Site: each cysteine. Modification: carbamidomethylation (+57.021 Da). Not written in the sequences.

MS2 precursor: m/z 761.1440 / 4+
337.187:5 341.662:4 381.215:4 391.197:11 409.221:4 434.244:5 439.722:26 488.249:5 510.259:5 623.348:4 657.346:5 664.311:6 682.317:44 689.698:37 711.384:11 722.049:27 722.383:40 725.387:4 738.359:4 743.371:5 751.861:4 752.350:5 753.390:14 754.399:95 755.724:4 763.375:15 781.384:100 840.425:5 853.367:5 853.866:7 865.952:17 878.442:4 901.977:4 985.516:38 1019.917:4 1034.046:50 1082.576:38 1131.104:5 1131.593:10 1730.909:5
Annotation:
381.215  y3
623.348  y5
711.384  y12^2
1730.909  y15
865.952  y15^2
985.516  y18^2
657.346  y18^3
1034.046  y19^2
689.698  y19^3
1082.576  y20^2
722.049  y20^3
1131.104  y21^2
754.399  y21^3
409.221  b4
682.317  b7
341.662  b7^2
781.384  b8
391.197  b8^2
878.442  b9
439.722  b9^2
488.249  b10^2
753.390  b16^2
664.311  b7-18
763.375  b8-18
337.187  PPAA internal
434.244  PPPAA internal
722.383  y20^3 iso1
Proposed peptides:
  HASLTGDVPPPPAAPPDVKAEQKDLESFK	good, 90%
Calculated mass: 3040.5506 Da; Mass error: -1.2 ppm; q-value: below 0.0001; Protein's organism: Myxococcus xanthus; Observed mass: 3040.547 Da; Order not shown by the fragments: H1-L4, T5-D7, P12-A14, V18-D24, L25-E26, S27-K29

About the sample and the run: Organism(s): Myxococcus xanthus DK 1622. Recorded for this sample: strain: DK1622 background; material: cells. Enzyme: trypsin. The instrument in this experiment was Orbitrap Exploris 480; ions were fragmented by HCD.